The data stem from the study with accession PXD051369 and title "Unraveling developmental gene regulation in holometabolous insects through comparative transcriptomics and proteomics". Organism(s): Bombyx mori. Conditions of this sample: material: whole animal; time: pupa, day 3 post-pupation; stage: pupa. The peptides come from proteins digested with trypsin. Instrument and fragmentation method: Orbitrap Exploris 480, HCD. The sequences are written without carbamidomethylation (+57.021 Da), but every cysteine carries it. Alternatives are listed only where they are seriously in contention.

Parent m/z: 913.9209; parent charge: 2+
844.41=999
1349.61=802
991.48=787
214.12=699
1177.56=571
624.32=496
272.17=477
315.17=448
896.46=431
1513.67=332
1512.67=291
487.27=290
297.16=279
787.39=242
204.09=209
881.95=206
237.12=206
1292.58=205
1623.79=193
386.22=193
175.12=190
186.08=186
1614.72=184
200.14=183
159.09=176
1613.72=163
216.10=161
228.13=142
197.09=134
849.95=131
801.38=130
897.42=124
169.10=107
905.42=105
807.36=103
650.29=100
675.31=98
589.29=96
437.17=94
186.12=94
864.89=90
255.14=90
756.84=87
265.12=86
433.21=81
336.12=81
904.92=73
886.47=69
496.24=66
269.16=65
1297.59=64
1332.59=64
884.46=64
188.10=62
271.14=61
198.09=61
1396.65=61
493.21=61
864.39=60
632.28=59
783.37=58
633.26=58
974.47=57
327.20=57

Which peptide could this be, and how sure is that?
VNTYGDWFGYHTNPR
How sure: 99%

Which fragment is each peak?
W immonium	159.09
y1	175.12
a2	186.12
int. NT-CO	188.10
b2-NH3	197.09
int. NT-H2O	198.09
b2	214.12
int. NT	216.10
int. TY-CO	237.12
y2-NH3	255.14
int. TY	265.12
y2	272.17
b3-H2O	297.16
b3	315.17
int. YGD	336.12
y3	386.22
int. TYGD	437.17
y4	487.27
y8++	496.24
y9++	589.29
y5	624.32
b6-H2O	632.28
b6-NH3	633.26
y11++	675.31
y12++	756.84
y6	787.39
y13++	807.36
y7	844.41
y14++	864.39
y14++ isotope	864.89
y8	991.48
y9	1177.56
y10	1292.58
y11-NH3	1332.59
y11	1349.61
y12	1512.67
y12 isotope	1513.67
y13	1613.72
y13 isotope	1614.72

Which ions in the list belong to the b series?
b2 and b3.

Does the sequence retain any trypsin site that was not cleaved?
The peptide contains none.

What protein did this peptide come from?
Phospholipase B-like (A0A8R2R9W6), residues 410 to 424.